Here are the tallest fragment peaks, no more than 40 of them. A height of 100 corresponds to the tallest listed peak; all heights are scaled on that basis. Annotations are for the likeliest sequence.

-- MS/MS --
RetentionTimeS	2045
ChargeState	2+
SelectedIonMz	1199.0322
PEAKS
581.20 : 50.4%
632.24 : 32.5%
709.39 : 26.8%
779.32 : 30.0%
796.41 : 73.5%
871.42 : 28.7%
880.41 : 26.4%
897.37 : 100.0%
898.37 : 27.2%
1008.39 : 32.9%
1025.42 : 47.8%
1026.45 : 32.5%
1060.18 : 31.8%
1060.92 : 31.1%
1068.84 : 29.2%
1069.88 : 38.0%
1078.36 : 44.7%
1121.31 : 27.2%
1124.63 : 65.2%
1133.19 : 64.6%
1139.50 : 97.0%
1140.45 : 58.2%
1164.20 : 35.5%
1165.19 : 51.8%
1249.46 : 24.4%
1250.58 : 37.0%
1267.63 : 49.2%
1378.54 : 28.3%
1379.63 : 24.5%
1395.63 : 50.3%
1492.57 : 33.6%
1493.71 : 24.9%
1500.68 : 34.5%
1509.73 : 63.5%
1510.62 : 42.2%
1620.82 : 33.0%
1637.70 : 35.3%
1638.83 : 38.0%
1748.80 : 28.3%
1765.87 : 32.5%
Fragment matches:
- y4, 581.20
- b5, 632.24
- y5, 709.39
- y6, 796.41
- b7-17, 871.42
- y7-17, 880.41
- y7, 897.37
- y7 iso1, 898.37
- y8, 1025.42
- y8 iso1, 1026.45
- b17^2 or y17-18^2, 1068.84
- b18^2 or y18-18^2, 1133.19
- y9, 1139.50
- y9 iso1, 1140.45
- y10-18, 1249.46
- y10, 1267.63
- y11-17, 1378.54
- y11-17 iso1, 1379.63
- y11, 1395.63
- b12, 1500.68
- y12, 1509.73
- y12 iso1, 1510.62
- y13, 1637.70
- y13 iso1, 1638.83
- y14-17, 1748.80
- y14, 1765.87
Proposed sequence: NQQNFQQNQQNQTSQYREN [0.99]
Mods: none; Elemental formula: C96H145N35O38; Calculated monoisotopic mass: 2396.0490 Da; Error: +0.4 ppm; Bonds covered: 11 of 18; Measured neutral mass: 2396.050 Da; Cleavage: one end was not made by the enzyme

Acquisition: The study covers Mesomycoplasma hyopneumoniae 232 and Mycoplasma feriruminatoris. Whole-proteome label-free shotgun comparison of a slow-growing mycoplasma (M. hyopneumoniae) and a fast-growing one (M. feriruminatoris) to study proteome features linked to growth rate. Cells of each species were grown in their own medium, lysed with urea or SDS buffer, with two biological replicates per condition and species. Sample conditions: strain: 232; material: cells; medium: Hayflick medium without glucose with 0.5% sodium pyruvate; time: 48 h growth. Protein digestion was performed with trypsin. Acquired on LTQ Orbitrap Velos with CID. The fragment scans are low resolution (about ±0.5 m/z).